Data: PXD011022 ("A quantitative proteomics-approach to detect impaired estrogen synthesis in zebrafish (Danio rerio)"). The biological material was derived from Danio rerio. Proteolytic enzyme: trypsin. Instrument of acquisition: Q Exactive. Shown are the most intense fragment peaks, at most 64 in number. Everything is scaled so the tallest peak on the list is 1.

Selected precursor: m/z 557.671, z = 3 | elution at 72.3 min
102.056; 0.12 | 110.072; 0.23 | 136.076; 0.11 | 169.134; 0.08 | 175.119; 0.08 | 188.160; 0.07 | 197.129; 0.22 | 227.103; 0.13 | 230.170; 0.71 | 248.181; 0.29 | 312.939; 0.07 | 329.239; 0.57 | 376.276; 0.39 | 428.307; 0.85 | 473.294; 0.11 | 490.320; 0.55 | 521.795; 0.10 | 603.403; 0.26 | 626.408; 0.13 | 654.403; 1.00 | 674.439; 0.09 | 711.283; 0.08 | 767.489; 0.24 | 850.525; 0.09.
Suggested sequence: [+229.1629]-VVPELTEALNK[+229.1629]
Probability correct: 0.99
Mods: a TMT 6/10/11-plex tag on the N-terminus and a TMT 6/10/11-plex tag on K11
Calculated monoisotopic mass: 1670.0020 Da
Matched intensity: 84%
Backbone bonds with an ion: 8 of 10
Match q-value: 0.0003
From protein: Electron transfer flavoprotein subunit alpha (etfa, Q7ZUS9)
Taxon: Danio rerio
Peaks accounted for: 654.403 -> b_4 | 428.307 -> b_2 | 230.170 -> tag ion | 329.239 -> b_1 | 490.320 -> y_2 | 376.276 -> y_1 | 603.403 -> y_3 | 767.489 -> b_5 | 197.129 -> int(VP) | 227.103 -> int(PE) | 626.408 -> a_4 | 102.056 -> Imm-E | 473.294 -> y_2-NH3 | 850.525 -> b_6-H2O | 674.439 -> y_4 | 169.134 -> int(VP-CO)